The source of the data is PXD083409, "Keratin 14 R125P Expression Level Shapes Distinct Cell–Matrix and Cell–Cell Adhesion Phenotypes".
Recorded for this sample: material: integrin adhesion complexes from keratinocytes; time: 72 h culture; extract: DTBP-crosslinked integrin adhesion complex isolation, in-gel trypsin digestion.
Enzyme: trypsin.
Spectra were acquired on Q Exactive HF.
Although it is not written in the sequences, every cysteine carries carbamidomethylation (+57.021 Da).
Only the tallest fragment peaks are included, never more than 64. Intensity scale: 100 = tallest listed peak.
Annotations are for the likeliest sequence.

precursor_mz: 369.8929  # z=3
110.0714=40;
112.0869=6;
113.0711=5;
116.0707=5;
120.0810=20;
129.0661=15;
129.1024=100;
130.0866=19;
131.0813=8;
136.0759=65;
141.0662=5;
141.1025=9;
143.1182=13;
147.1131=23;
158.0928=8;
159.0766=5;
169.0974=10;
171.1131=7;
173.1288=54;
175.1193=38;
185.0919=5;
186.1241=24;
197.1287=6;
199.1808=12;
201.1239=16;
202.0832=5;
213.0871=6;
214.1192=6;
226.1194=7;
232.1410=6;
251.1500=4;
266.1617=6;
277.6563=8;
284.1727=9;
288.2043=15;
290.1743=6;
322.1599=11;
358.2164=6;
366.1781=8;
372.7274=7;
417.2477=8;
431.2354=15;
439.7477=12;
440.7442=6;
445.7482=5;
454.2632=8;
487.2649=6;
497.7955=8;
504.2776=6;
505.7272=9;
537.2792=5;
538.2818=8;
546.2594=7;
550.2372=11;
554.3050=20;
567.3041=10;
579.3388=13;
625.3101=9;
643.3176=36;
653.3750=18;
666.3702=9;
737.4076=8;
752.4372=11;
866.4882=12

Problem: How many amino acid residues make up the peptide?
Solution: 9 residues.

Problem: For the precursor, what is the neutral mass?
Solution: Applying (m/z − 1.00728) × 3 yields 1106.657 Da.

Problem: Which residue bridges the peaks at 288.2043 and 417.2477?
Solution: That is a gap of 129.0434, so it matches glutamate (E) (residue mass 129.0426).

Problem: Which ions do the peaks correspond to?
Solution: 175.12 -> y1 +R, 288.20 -> y2 +L, 417.25 -> y3 +E, 554.31 -> y4 +H, 277.66 -> y4++, 653.38 -> y5 +V, 752.44 -> y6 +V, 866.49 -> y7 +N, 497.80 -> y8++ +K, 158.09 -> y1-NH3, 537.28 -> y4-NH3, 366.18 -> int(VHE), 110.07 -> Imm-H, 112.09 -> Imm-R-NH3

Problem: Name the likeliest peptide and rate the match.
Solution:
1. IKNVVHELR [99%]

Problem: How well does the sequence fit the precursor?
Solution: Taking 369.8926 as the calculated m/z, the error equals +0.8 ppm.

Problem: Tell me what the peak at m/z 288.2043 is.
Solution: m/z 288.2043 represents y2, namely the last 2 residues (LR), charge 1+.

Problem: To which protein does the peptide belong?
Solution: Cytoplasmic dynein 1 heavy chain 1 (DYNC1H1, Q14204), residues 955 to 963.

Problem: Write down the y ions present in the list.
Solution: y1, y2, y3, y4, y5, y6, y7 and y8.